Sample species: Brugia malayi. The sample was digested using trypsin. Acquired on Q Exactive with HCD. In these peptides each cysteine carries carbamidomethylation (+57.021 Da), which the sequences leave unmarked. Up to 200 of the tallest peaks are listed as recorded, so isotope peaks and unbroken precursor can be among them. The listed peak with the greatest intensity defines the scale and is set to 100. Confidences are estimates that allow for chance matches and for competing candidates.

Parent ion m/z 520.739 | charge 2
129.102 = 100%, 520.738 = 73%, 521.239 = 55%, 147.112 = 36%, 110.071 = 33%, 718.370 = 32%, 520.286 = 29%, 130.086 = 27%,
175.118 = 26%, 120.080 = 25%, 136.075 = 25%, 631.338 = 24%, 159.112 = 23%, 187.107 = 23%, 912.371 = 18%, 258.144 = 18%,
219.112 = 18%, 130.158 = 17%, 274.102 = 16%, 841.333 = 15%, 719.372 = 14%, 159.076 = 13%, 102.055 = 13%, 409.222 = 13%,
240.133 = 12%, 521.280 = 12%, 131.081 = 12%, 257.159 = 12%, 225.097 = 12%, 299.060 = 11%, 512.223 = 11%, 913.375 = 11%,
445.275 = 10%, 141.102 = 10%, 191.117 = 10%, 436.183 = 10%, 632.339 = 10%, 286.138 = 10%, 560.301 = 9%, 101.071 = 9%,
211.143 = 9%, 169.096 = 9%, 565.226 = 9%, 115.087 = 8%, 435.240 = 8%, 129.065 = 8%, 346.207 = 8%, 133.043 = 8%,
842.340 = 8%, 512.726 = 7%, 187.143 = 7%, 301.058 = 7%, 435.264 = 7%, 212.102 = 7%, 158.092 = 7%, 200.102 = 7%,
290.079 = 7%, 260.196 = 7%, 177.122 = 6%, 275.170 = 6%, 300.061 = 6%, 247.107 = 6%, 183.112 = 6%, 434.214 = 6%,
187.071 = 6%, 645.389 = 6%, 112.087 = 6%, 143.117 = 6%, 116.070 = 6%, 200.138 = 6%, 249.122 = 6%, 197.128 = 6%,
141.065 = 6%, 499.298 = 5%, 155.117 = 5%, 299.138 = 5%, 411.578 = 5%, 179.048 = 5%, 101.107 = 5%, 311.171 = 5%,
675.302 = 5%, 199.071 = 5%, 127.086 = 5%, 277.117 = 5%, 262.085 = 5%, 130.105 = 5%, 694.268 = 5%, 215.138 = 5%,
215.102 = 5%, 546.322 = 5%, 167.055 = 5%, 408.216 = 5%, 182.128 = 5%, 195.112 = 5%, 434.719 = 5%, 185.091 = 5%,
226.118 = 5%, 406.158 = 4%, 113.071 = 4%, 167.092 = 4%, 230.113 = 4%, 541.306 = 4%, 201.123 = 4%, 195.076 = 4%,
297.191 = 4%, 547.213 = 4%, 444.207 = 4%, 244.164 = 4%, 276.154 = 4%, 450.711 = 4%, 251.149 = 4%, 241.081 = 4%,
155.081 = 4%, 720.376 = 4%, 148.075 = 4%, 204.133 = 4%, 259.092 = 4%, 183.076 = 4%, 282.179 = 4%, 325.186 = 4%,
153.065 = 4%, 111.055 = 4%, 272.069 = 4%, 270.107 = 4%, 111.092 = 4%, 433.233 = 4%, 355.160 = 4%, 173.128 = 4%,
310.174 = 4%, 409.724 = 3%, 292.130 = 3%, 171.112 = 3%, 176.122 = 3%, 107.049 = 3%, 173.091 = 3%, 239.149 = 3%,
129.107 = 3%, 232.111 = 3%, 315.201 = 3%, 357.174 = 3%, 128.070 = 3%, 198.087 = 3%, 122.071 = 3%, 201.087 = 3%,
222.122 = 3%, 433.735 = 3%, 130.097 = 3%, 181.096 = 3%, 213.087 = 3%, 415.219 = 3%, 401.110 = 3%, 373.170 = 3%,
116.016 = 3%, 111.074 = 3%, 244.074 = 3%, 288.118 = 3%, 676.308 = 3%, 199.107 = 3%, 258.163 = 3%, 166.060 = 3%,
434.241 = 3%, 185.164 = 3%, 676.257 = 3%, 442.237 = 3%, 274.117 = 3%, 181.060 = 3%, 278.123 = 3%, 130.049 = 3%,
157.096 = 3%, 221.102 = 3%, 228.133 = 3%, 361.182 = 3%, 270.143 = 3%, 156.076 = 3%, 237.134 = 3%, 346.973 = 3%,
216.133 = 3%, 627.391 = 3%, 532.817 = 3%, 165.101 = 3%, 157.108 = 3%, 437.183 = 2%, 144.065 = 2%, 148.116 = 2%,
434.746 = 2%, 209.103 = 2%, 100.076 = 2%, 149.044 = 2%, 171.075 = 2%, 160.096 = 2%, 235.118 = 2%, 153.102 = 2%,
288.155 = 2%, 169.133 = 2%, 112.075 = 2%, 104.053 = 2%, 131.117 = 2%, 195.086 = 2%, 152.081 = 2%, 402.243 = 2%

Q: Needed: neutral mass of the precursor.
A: 1039.463 Da, where the mass equals 2 times (m/z − 1.00728).

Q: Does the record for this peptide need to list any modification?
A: No.

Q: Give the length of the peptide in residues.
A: Peptide length = 8 residues.

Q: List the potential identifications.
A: KAFEECEK 0.99

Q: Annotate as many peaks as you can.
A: 101.107 a1, 102.055 Imm-E, 120.080 Imm-F, 129.102 y1-H2O, 130.086 y1-NH3, 133.043 Imm-C(cam), 147.112 y1, 148.116 y1 iso1, 182.128 b2-H2O, 183.112 b2-NH3, 200.138 b2, 230.113 b4-NH3++, 258.144 y2-H2O, 276.154 y2, 406.158 internal FEE, 436.183 y3, 437.183 y3 iso1, 512.223 p-NH3++, 512.726 p-NH3++ iso1, 520.738 p++, 521.239 p++ iso1, 547.213 y4-H2O, 565.226 y4, 676.257 y5-H2O, 694.268 y5, 841.333 y6, 842.340 y6 iso1, 912.371 y7, 913.375 y7 iso1

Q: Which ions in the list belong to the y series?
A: y1, y2, y3, y4, y5, y6 and y7.